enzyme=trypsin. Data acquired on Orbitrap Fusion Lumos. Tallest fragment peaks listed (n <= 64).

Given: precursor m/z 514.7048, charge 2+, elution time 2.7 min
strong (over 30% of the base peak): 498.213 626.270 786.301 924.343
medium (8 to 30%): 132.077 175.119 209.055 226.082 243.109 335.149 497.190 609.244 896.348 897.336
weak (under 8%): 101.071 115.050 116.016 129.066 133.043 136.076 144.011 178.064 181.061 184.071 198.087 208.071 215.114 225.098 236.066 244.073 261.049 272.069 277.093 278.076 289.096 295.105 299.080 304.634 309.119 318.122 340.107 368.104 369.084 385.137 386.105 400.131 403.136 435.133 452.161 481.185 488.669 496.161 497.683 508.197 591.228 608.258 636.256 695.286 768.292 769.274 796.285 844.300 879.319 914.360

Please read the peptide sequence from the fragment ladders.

Converting the precursor at m/z 514.7048 (2+) to neutral mass gives 1027.395 Da.

Reading the y ions from the C-terminus, with water plus a proton (19.018) as the start:
y1 175.119: +156.101 = R
y2 335.149: +160.030 = C(+57.02)
y3 498.213: +163.064 = Y
y4 626.270: +128.057 = Q
y5 786.301: +160.031 = C(+57.02)
y6 914.360: +128.059 = Q
Going from the last y ion to the whole peptide (MH+): 114.04 = N

Here is the b series, read from the N-terminus and starting from a proton (1.007):
b2 243.109: +242.102 = tentatively N + Q, order unknown
b3 403.136: +160.027 = C(+57.02)

Matched to NQC(+57.02)QYC(+57.02)R, 1027.396 Da calc.

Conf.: almost certain, 99%
Identified fragments: 786.301 (y5), 626.270 (y4), 498.213 (y3), 335.149 (y2), 609.244 (y4-NH3), 226.082 (b2-NH3), 243.109 (b2), 175.119 (y1), 897.336 (y6-NH3), 769.274 (y5-NH3), 133.043 (imm C(cam)), 403.136 (b3), 318.122 (y2-NH3), 289.096 (int. QC(+57.02)), 481.185 (y3-NH3), 914.360 (y6), 608.258 (y4-H2O), 452.161 (int. C(+57.02)QY), 225.098 (b2-H2O), 136.076 (imm Y), 101.071 (imm Q), 215.114 (a2)